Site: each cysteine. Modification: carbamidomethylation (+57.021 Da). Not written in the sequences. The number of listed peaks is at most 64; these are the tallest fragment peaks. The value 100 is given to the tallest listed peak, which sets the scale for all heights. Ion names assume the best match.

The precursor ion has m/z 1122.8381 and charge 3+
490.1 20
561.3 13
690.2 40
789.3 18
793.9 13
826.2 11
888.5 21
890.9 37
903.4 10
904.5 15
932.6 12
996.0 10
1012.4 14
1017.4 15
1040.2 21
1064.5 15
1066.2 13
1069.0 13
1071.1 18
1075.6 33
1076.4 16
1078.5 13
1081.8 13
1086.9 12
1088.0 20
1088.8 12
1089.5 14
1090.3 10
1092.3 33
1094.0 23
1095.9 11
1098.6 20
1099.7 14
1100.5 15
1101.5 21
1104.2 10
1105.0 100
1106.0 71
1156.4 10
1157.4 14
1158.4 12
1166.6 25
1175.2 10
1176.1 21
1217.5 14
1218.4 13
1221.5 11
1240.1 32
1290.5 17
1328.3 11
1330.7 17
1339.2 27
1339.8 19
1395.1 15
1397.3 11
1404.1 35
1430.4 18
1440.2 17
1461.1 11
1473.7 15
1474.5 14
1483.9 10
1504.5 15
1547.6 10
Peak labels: 490.1 = y4 | 561.3 = y5 +A | 690.2 = y6 +E | 789.3 = y7 +V | 1017.4 = y9 +EV | 1217.5 = y11 +EA | 1504.5 = y14 +ESA | 1040.2 = b20 2+ | 1075.6 = b21 2+ +A | 1240.1 = b24 2+ +EAE | 1339.2 = b26 2+ +VV | 1404.1 = b27 2+ +E | 1156.4 = b11-NH3 | 1166.6 = b23-H2O 2+ | 1473.7 = b29-H2O 2+ | 888.5 = y8 or y17 2+ | 1218.4 = y11 iso1
Proposed peptides:
  LN(deam)GENAQKDDSSESDATVESAEAEVVEASEVR	leaning
  LNGEN(deam)AQKDDSSESDATVESAEAEVVEASEVR	doubtful
  LNGENAQ(deam)KDDSSESDATVESAEAEVVEASEVR	doubtful

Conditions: Enzyme: trypsin. Fragmentation was carried out by CID. Fragment m/z values are accurate only to about 0.5.